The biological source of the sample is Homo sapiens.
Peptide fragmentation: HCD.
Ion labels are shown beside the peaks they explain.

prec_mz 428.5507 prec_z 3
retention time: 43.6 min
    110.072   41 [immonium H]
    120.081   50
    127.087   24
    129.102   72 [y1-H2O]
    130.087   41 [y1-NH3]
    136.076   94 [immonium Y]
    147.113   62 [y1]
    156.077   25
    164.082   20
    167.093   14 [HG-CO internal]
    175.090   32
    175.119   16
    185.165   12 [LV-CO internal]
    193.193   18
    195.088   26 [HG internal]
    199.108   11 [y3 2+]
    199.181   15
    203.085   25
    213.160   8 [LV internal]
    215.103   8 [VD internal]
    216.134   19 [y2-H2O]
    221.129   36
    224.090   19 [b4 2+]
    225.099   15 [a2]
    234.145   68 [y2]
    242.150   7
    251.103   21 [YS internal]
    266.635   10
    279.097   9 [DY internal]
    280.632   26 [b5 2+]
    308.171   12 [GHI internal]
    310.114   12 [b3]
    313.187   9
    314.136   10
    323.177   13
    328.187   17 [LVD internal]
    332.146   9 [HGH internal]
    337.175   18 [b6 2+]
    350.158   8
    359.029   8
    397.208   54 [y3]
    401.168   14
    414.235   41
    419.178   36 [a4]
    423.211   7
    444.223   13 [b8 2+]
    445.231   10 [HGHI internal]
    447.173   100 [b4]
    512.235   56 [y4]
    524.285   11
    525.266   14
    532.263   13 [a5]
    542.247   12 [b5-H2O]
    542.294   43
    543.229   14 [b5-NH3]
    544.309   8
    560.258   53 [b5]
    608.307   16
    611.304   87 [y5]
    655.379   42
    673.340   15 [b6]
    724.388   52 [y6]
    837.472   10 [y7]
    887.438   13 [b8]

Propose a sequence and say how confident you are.
N(+0.98)HGHILVDYSK (secure, 99%)

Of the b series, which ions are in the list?
b3, b4, b5, b6 and b8.

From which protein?
Glucose-6-phosphate isomerase (GPI, P06744), residues 47 to 57.